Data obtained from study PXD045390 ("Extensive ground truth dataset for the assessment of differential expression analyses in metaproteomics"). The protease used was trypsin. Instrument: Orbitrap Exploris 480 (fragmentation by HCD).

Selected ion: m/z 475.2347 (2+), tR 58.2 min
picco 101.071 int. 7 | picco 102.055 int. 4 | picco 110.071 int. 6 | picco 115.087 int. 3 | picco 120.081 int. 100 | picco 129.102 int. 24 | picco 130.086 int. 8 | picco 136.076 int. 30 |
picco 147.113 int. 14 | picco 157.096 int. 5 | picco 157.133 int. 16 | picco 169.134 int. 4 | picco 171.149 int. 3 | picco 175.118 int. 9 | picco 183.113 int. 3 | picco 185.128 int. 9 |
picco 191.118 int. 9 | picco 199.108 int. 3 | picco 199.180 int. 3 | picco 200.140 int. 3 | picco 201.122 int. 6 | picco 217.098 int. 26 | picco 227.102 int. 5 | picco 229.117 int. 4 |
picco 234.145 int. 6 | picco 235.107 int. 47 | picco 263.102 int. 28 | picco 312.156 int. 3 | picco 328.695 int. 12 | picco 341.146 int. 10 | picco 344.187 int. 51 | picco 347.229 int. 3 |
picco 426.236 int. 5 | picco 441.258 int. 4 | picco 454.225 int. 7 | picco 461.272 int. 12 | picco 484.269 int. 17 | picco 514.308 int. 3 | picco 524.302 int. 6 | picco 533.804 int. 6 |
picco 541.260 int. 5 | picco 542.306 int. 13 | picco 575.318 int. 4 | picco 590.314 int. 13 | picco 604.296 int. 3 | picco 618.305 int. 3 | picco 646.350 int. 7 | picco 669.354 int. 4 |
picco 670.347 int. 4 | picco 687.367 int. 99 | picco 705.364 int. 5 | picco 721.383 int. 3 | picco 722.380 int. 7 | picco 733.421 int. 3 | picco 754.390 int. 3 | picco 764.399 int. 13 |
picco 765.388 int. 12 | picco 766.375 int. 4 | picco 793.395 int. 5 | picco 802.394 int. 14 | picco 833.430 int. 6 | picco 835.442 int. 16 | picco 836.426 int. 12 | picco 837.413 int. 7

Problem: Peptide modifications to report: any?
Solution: No modifications to list.

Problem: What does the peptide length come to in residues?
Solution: 8 amino acid residues.

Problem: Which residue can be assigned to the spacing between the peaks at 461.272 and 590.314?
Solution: With a residue mass of 129.043, glutamate (E) matches the gap of 129.042.

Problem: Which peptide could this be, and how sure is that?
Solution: FDPENLSK (prob. 0.99)

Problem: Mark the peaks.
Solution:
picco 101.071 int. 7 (?) | picco 102.055 int. 4 (imm E) | picco 110.071 int. 6 (?) | picco 115.087 int. 3 (?) | picco 120.081 int. 100 (imm F) | picco 129.102 int. 24 (y1-H2O) | picco 130.086 int. 8 (y1-NH3) | picco 136.076 int. 30 (?) |
picco 147.113 int. 14 (y1) | picco 157.096 int. 5 (?) | picco 157.133 int. 16 (?) | picco 169.134 int. 4 (?) | picco 171.149 int. 3 (?) | picco 175.118 int. 9 (?) | picco 183.113 int. 3 (int. LS-H2O) | picco 185.128 int. 9 (?) |
picco 191.118 int. 9 (?) | picco 199.108 int. 3 (int. PE-CO) | picco 199.180 int. 3 (?) | picco 200.140 int. 3 (?) | picco 201.122 int. 6 (int. LS) | picco 217.098 int. 26 (?) | picco 227.102 int. 5 (int. PE) | picco 229.117 int. 4 (?) |
picco 234.145 int. 6 (y2) | picco 235.107 int. 47 (a2) | picco 263.102 int. 28 (b2) | picco 312.156 int. 3 (?) | picco 328.695 int. 12 (?) | picco 341.146 int. 10 (int. PEN) | picco 344.187 int. 51 (y6++) | picco 347.229 int. 3 (y3) |
picco 426.236 int. 5 (?) | picco 441.258 int. 4 (?) | picco 454.225 int. 7 (?) | picco 461.272 int. 12 (y4) | picco 484.269 int. 17 (?) | picco 514.308 int. 3 (?) | picco 524.302 int. 6 (?) | picco 533.804 int. 6 (?) |
picco 541.260 int. 5 (int. PENLS) | picco 542.306 int. 13 (?) | picco 575.318 int. 4 (?) | picco 590.314 int. 13 (y5) | picco 604.296 int. 3 (?) | picco 618.305 int. 3 (?) | picco 646.350 int. 7 (?) | picco 669.354 int. 4 (y6-H2O) |
picco 670.347 int. 4 (?) | picco 687.367 int. 99 (y6) | picco 705.364 int. 5 (?) | picco 721.383 int. 3 (?) | picco 722.380 int. 7 (?) | picco 733.421 int. 3 (?) | picco 754.390 int. 3 (?) | picco 764.399 int. 13 (?) |
picco 765.388 int. 12 (?) | picco 766.375 int. 4 (?) | picco 793.395 int. 5 (?) | picco 802.394 int. 14 (y7) | picco 833.430 int. 6 (?) | picco 835.442 int. 16 (?) | picco 836.426 int. 12 (?) | picco 837.413 int. 7 (?)
Apparently also in the isolation window: RVGGATYQVPVDVRPER (4+), giving 175.118 (y1), 441.258 (b5), 542.306 (b6), 705.364 (b7), 833.430 (b8)